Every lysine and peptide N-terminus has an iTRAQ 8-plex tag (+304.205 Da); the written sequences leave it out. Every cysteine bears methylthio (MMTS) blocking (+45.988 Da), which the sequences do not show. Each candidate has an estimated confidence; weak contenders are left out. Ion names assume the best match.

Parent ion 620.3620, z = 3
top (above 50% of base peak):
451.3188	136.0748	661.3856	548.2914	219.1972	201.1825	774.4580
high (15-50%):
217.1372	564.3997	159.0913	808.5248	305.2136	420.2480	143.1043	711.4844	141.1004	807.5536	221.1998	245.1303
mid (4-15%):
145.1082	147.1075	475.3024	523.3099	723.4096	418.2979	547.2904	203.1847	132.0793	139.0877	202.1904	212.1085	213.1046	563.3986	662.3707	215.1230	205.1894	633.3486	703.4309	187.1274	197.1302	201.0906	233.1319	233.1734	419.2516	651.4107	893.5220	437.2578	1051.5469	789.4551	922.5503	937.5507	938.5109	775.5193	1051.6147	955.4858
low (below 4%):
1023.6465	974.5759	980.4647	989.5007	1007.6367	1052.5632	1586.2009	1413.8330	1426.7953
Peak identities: 451.3188 is y1 +K, 564.3997 is y2 +L, 711.4844 is y3 +F, 808.5248 is y4 +P, 922.5503 is y5 +N, 548.2914 is b2 +DQ, 661.3856 is b3 +L, 774.4580 is b4 +L, 136.0748 is imm. Y, 305.2136 is cleaved tag
Possible sequences:
- DQLLYNPFLK [high, 90%]
Formula: C74[13C]14H139N19[15N]2O22 | Calculated mass: 1858.0814 Da | Precursor error: -9.3 ppm | Bonds covered: 8 of 9 | Source protein: Polypeptide N-acetylgalactosaminyltransferase 3 (GALNT3, Q14435) | Taxon: Homo sapiens

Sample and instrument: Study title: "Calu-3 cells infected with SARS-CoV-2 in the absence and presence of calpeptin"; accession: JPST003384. Sample from Homo sapiens. Sample conditions: strain: Calu-3; material: cells. Digestion: trypsin. The instrument used was TripleTOF 5600.